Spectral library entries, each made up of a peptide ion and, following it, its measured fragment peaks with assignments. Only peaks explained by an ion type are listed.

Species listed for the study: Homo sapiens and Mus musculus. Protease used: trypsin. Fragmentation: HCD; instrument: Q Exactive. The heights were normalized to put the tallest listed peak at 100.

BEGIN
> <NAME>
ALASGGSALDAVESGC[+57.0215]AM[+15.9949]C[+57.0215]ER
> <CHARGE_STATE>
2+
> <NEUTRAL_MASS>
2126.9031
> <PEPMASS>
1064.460
m/e;int;label
157.134;29;a2
159.076;10;AS internal
175.119;26;y1
185.129;56;b2
256.166;25;b3
273.119;16;ASGG internal
300.155;8;ALD internal
304.162;10;y2
325.187;12;b4-H2O
343.197;13;b4
439.232;10;b6-H2O
457.243;13;b6
464.192;25;y3
516.280;9;a7
526.262;34;b7-H2O
544.273;30;b7
597.299;35;b8-H2O
611.229;16;y4
615.310;28;b8
682.265;16;y5
710.388;11;b9-H2O
728.396;13;b9
825.407;8;b10-H2O
835.320;15;y7-CH4SO
842.297;11;y6
896.451;9;b11-H2O
899.318;38;y7
914.458;11;b11
922.349;30;y8-CH4SO
986.349;64;y8
1051.394;41;y9-CH4SO
1097.374;8;y9-H2O
1115.392;100;y9
1150.461;21;y10-CH4SO
1214.460;47;y10
1221.497;22;y11-CH4SO
1285.496;39;y11
1336.529;32;y12-CH4SO
1400.524;54;y12
1449.610;17;y13-CH4SO
1513.610;29;y13
1520.648;9;y14-CH4SO
1584.655;14;y14
END
Certainty: 0.99

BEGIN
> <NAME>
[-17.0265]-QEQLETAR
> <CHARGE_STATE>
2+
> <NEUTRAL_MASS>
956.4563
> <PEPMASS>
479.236
m/e;int;label
101.071;58;immonium Q
102.055;27;immonium E
175.119;68;y1
213.087;23;a2
241.082;52;b2
246.157;23;y2
347.203;81;y3
369.140;100;b3
458.238;23;y4-H2O
476.247;100;y4
589.332;48;y5
END
Certainty: 0.99

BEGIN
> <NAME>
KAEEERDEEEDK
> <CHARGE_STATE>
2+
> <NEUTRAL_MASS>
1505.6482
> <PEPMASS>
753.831
m/e;int;label
129.102;69;y1-H2O
130.086;15;y1-NH3
147.113;41;y1
262.139;54;y2
391.183;10;y3
525.218;14;y8++
649.268;14;y5
654.271;13;y10++
680.779;54;b11++
689.787;73;y11++
744.821;100;p-H2O++
858.401;19;b7
1049.441;11;y8
1116.472;14;b9
1245.534;20;b10
1307.524;12;y10
1360.555;30;b11
1378.556;25;y11
END
Certainty: 0.99